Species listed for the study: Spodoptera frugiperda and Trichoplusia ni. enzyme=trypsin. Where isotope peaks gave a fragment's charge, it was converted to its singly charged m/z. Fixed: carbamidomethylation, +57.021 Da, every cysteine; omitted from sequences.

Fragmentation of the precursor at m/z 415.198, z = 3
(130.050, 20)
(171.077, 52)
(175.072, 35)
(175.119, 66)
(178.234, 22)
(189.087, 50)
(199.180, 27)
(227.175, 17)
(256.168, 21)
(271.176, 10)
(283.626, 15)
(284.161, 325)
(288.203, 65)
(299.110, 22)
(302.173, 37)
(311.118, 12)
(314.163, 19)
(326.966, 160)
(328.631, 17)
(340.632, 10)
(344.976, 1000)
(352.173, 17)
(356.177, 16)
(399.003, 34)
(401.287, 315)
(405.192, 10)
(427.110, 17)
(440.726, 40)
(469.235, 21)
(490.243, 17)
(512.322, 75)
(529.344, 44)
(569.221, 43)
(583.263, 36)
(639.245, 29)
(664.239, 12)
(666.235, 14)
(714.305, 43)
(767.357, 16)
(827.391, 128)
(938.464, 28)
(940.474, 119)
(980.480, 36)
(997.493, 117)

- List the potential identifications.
  MSSDYMQLLR (0.99)

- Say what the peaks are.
  175.119 = y1 | 271.176 = y2-NH3 | 288.203 = y2 | 401.287 = y3 | 512.322 = y4-NH3 | 529.344 = y4

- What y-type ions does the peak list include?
  y1, y2, y3 and y4.

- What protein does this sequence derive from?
  Uncharacterized protein LOC118265073 (LOC118265073, A0A9R0CYG5, Spodoptera frugiperda), residues 280 to 289.